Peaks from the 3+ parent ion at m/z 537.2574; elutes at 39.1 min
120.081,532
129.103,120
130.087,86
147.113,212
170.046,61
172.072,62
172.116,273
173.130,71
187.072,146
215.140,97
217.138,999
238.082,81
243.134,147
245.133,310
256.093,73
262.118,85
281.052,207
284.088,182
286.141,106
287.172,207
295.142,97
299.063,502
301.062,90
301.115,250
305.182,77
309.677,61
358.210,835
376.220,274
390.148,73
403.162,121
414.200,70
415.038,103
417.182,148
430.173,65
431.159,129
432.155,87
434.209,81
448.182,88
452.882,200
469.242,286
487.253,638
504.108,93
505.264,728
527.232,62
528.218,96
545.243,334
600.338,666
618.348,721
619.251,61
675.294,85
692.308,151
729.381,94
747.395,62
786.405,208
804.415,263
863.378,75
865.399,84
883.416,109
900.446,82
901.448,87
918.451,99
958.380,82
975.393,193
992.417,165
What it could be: {"MLGDQFNGELEASAK": "almost certain"}
Modifications: none
Calculated mass: 1608.7454 Da
Share of listed intensity explained: 75%
Cleavages seen: 11 of 14
Protein: Bcl-2-like protein 15 (BCL2L15, Q5TBC7)
Organism: Homo sapiens
Neutral mass: 1608.750 Da
Matched peaks: {"Imm-F": 120.08, "y1-H2O": 129.10, "y1-NH3": 130.09, "y1": 147.11, "internal-NG": 172.07, "internal-GE": 187.07, "internal-EL-CO": 215.14, "a2": 217.14, "internal-EL": 243.13, "b2": 245.13, "internal-FN": 262.12, "internal-LGD": 286.14, "y3-H2O": 287.17, "internal-GDQ": 301.12, "y3": 305.18, "y6²⁺": 309.68, "y4-H2O": 358.21, "y4": 376.22, "internal-LGDQ": 414.20, "b4": 417.18, "internal-GDQF": 448.18, "y5-H2O": 487.25, "y5": 505.26, "b5-H2O": 527.23, "b5-NH3": 528.22, "b5": 545.24, "y6-H2O": 600.34, "y6": 618.35, "b6": 692.31, "y7-H2O": 729.38, "y7": 747.40, "y8-H2O": 786.41, "y8": 804.42, "b8": 863.38, "y9-H2O": 900.45, "y9-H2O isotope": 901.45, "y9": 918.45, "b9-NH3": 975.39, "b9": 992.42}

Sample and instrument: The biological source of the sample is Homo sapiens. Digestion protease: trypsin. Dissociation method: HCD.